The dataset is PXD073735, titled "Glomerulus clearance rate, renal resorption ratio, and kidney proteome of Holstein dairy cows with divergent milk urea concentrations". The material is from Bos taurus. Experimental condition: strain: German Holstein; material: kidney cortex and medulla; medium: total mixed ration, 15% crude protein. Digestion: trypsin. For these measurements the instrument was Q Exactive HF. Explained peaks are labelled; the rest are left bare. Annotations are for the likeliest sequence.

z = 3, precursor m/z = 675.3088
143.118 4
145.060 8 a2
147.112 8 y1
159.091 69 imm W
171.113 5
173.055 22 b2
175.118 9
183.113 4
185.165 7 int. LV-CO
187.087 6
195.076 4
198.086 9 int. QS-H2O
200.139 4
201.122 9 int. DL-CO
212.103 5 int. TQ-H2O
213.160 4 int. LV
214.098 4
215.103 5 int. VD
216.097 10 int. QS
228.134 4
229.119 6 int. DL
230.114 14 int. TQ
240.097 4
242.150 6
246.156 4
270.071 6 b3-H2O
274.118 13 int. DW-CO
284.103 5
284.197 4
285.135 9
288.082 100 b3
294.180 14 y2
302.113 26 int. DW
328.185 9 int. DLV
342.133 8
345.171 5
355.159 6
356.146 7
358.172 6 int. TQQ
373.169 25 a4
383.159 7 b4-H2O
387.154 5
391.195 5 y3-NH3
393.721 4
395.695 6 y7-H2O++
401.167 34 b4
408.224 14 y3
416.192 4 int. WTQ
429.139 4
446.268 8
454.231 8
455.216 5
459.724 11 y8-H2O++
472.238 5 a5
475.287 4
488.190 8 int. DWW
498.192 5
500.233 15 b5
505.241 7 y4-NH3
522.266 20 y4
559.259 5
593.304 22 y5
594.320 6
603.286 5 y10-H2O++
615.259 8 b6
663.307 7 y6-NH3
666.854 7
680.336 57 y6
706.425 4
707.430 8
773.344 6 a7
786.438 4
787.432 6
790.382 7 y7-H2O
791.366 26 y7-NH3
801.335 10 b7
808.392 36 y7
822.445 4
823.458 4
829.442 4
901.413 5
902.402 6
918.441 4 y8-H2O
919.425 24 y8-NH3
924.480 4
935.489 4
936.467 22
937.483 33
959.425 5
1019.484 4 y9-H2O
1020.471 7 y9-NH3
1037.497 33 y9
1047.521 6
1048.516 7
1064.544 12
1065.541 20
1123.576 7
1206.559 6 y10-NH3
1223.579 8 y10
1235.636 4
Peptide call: DGDLVDWWTQQSANNFK
Confidence: 0.99
Mods: none
Molecular formula: C90H126N24O30
Theoretical neutral mass: 2022.9072 Da
Precursor error: -1.3 ppm
Matched intensity: 70%
Cleavages seen: 14 of 16
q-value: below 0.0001
Measured neutral mass: 2022.905 Da
Order taken from the database: D1-G2, T9-Q10
Further peaks fit a co-eluting peptide: LGLQNDLFSLAR, 2+, precursor 673.87. Ions: b2 171.11, y1 175.12, y2 246.16, b3 284.20, y4 446.27, y6 706.43, y8 935.49